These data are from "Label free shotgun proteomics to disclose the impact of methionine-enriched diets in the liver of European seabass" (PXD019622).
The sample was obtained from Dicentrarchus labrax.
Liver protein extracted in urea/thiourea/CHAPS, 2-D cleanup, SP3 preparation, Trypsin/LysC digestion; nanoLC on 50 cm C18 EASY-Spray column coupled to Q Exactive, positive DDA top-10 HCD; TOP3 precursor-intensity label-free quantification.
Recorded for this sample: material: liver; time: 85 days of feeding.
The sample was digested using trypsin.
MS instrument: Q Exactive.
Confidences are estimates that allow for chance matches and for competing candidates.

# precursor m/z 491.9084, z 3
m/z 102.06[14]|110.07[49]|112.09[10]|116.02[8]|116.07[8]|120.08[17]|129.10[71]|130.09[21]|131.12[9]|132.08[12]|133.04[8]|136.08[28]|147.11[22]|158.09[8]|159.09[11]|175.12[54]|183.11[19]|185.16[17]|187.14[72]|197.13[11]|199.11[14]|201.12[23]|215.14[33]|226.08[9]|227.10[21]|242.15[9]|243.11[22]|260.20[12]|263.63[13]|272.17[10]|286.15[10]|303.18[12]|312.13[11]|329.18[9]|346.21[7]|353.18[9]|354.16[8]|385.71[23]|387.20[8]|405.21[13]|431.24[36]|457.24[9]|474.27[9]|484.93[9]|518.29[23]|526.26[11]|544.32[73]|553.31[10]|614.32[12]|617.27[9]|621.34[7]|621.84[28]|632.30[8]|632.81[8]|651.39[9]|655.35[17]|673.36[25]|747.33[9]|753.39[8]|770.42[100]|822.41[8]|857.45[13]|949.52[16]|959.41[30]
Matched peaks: y1+ = 175.12, y2+ = 303.18, y3+ = 431.24, y4+ = 544.32, y5+ = 673.36, y6+ = 770.42, y6++ = 385.71, y7+ = 857.45, b2+ = 215.14, b3+ = 329.18, b4+ = 457.24, b5+ = 617.27, y1-NH3+ = 158.09, y2-NH3+ = 286.15, y5-H2O+ = 655.35, y6-NH3+ = 753.39, b2-H2O+ = 197.13, a2+ = 187.14, PE-CO internal = 199.11, PE internal = 227.10, LQ internal = 242.15, NQ internal = 243.11, Imm-E = 102.06, Imm-R-NH3 = 112.09, Imm-C(cam) = 133.04
Top hit: TLNQC(cam)SPELQQR
Probability: 99%
Modifications: carbamidomethylation on C5
Molecular formula: C59H100N20O22S
Species: Dicentrarchus labrax
Precursor neutral mass: 1472.703 Da
Order not shown by the fragments: T1-L2